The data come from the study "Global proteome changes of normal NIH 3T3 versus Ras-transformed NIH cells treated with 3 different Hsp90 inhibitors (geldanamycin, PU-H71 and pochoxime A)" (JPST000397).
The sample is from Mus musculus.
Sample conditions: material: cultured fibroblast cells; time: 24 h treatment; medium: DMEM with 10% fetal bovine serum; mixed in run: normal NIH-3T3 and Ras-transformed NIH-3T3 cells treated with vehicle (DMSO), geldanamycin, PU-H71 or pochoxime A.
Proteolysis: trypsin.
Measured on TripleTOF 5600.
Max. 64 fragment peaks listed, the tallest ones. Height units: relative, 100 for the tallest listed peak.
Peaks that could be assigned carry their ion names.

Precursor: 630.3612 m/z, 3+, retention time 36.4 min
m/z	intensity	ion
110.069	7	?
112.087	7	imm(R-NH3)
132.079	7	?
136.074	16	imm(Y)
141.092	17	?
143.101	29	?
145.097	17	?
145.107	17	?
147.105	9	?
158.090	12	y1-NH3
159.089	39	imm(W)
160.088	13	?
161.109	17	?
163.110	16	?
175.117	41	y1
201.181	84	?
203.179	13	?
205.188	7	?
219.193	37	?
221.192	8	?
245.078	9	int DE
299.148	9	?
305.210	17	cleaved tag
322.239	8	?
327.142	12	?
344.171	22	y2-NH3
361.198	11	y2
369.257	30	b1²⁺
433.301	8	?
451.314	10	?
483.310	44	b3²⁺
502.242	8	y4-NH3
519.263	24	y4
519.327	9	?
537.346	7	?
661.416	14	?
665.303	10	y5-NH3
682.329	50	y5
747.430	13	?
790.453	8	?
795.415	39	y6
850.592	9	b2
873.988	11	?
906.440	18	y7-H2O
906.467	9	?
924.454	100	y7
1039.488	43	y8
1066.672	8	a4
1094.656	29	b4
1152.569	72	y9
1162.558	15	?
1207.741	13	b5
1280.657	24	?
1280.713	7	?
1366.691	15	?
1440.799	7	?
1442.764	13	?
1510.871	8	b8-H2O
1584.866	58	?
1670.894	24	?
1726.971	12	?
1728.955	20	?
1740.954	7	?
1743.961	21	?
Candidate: [iTRAQ8plex]-K[iTRAQ8plex]LDELYGTWR
Estimated probability: 99%
Next best: none found
Calculated monoisotopic mass: 1888.0668 Da; Protein match: Large ribosomal subunit protein uL4 (Rpl4, Q9D8E6); Position in protein: 259-268; Observed mass: 1888.062 Da